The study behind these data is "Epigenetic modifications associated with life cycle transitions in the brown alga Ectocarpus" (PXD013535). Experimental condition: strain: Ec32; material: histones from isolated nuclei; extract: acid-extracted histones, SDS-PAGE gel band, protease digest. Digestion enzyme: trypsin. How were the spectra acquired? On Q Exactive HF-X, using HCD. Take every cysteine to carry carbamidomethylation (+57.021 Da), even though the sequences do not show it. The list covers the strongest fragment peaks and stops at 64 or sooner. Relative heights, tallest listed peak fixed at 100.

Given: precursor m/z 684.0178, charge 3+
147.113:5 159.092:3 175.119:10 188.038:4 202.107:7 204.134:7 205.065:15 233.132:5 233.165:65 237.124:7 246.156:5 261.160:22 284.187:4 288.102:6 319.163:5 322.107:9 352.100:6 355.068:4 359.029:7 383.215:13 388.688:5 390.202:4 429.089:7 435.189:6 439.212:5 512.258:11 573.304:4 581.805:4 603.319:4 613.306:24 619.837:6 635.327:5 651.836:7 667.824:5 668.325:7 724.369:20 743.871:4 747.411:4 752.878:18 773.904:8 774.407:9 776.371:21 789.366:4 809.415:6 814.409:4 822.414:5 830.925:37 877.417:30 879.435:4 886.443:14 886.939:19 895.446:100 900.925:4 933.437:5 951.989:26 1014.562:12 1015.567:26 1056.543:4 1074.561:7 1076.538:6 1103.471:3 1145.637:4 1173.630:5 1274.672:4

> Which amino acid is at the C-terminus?
Arginine, written R.

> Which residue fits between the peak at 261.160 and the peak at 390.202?
For a gap of 129.042, the match is glutamate (E), with residue mass 129.043.

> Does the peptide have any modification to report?
Modifications to report: none.

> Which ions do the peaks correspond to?
895.446 is y15^2, 233.165 is a2, 830.925 is y14^2, 877.417 is y7, 951.989 is y16^2, 613.306 is y5, 261.160 is b2, 776.371 is y6, 724.369 is y12^2, 886.939 is y15-NH3^2, 886.443 is y15-H2O^2, 383.215 is y3, 512.258 is y4, 175.119 is y1, 774.407 is y13^2 iso1, 773.904 is y13^2, 1074.561 is b9, 668.325 is y11^2 iso1, 439.212 is y7^2, 1173.630 is b10, 388.688 is y6^2, 822.414 is y14-NH3^2, 667.824 is y11^2, 246.156 is y2, 603.319 is b5, 390.202 is b3, 1145.637 is a10, 1274.672 is b11, 1056.543 is b9-H2O

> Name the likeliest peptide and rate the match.
FLENVIRDSVTYTEHAR, firm, 99%

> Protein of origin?
Histone H4 (Esi_0442_0011, D7G188), residues 65 to 81; number of other genes with the same peptide: 1.